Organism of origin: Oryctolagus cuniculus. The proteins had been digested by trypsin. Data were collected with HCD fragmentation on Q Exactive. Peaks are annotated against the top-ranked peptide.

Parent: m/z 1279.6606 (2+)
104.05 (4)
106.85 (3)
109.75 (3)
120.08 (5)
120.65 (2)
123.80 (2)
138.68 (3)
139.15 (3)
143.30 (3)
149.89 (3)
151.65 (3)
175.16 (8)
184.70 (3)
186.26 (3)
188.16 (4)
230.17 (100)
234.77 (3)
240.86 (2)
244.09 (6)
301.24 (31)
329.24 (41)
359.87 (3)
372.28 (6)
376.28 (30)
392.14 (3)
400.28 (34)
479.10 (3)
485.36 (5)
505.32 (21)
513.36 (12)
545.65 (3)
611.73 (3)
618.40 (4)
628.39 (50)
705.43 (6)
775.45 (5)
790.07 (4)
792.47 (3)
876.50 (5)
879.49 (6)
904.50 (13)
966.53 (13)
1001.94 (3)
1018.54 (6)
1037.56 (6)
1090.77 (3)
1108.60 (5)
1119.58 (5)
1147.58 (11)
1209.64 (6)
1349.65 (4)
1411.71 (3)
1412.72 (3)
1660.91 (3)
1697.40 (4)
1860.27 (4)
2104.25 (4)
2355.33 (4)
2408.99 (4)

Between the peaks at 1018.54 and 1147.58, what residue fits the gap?
The difference is 129.04, which corresponds to glutamate (E), residue mass 129.04.

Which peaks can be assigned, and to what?
y1 +K(tmt)	376.28
y2 +E	505.32
y3 +L	618.40
y4 +S	705.43
y5 +S	792.47
y6 +S	879.49
y7 +S	966.53
y8 +A	1037.56
y9 +A	1108.60
y10 +T	1209.64
b1 +(tmt)-V	329.24
b2 +A	400.28
b3 +L	513.36
b4 +D	628.39
b5 +F	775.45
b6 +E	904.50
b7 +N	1018.54
b8 +E	1147.58
b10 +MA	1349.65
a1	301.24
a2	372.28
a3	485.36
a6	876.50
a8	1119.58
internal EN	244.09
internal DFE	392.14
M immonium	104.05
F immonium	120.08
intact tag	230.17

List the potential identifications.
  (tmt)-VALDFENEMATAASSSSLEK(tmt) 99%

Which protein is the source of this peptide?
Actin, alpha skeletal muscle (ACTA1, P68135), residues 221 to 240 (shared; other genes: 4).

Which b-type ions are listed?
b1, b2, b3, b4, b5, b6, b7, b8 and b10.